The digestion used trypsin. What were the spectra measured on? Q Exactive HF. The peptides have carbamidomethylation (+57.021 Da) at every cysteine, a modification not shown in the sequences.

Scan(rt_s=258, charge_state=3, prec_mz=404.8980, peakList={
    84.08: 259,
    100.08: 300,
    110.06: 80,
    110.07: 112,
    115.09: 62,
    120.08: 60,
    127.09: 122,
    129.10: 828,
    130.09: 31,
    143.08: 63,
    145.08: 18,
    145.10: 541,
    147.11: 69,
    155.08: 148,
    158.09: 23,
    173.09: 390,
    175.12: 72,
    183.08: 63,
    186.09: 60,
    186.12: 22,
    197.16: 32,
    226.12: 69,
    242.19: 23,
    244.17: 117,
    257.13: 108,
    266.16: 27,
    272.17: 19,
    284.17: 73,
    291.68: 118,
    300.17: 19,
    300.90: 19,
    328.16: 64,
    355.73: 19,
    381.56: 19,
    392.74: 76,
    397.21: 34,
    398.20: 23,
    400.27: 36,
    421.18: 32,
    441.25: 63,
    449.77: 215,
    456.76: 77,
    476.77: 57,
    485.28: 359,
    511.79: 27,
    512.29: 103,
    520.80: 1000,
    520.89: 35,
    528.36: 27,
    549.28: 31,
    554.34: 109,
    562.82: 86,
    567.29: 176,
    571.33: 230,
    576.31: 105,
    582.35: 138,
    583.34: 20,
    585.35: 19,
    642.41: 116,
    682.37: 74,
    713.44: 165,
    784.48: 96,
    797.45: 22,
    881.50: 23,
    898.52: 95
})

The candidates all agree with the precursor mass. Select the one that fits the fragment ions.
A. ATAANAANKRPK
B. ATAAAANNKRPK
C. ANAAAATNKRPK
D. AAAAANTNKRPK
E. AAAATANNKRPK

A, namely ATAANAANKRPK.

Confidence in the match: very high
Assignments: 147.11: y1; 244.17: y2; 400.27: y3; 528.36: y4; 642.41: y5; 713.44: y6; 784.48: y7; 392.74: y7²⁺; 898.52: y8; 449.77: y8²⁺; 485.28: y9²⁺; 520.80: y10²⁺; 571.33: y11²⁺; 173.09: b2; 129.10: y1-H2O; 130.09: y1-NH3; 881.50: y8-NH3; 441.25: y8-NH3²⁺; 476.77: y9-NH3²⁺; 512.29: y10-NH3²⁺; 562.82: y11-NH3²⁺; 155.08: b2-H2O; 226.12: b3-H2O; 145.10: a2; 115.09: internal AA-CO; 143.08: internal AA; 158.09: internal AN-CO; 186.09: internal AN; 257.13: internal AAN; 328.16: internal AANA; 84.08: imm K-NH3